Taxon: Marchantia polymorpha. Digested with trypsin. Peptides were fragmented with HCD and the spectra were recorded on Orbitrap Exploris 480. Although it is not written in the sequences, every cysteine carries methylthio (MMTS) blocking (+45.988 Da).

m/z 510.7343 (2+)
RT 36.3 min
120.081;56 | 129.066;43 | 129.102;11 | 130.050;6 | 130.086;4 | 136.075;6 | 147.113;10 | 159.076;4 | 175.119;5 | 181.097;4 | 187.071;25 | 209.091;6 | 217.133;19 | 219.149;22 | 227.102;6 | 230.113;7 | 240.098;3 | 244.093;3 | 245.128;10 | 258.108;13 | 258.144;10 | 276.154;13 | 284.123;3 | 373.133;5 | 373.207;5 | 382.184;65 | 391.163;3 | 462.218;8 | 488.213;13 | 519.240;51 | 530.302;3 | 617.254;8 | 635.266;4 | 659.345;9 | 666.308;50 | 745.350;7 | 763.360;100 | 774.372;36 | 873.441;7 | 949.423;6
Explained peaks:
mz,ion
147.113,y1 +K
276.154,y2 +E
462.218,y4 +GE
519.240,y5 +G
666.308,y6 +F
763.360,y7 +P
382.184,y7²⁺
949.423,y9 +GE
129.066,b2 +AG
258.108,b3 +E
129.102,y1-H2O
130.086,y1-NH3
258.144,y2-H2O
745.350,y7-H2O
240.098,b3-H2O
230.113,a3
159.076,GE-CO internal
187.071,GE internal
209.091,EP-H2O internal
217.133,PF-CO internal
227.102,EP internal
244.093,GGE internal
245.128,PF internal
284.123,GEP internal
373.133,GGEE internal
391.163,FGGE internal
488.213,PFGGE internal
617.254,PFGGEE internal
120.081,Imm-F
Top hit: AGEPFGGEEK
Match confidence: firm
Elemental formula: C44H65N11O17
Calculated monoisotopic mass: 1019.4560 Da
Species: Marchantia polymorpha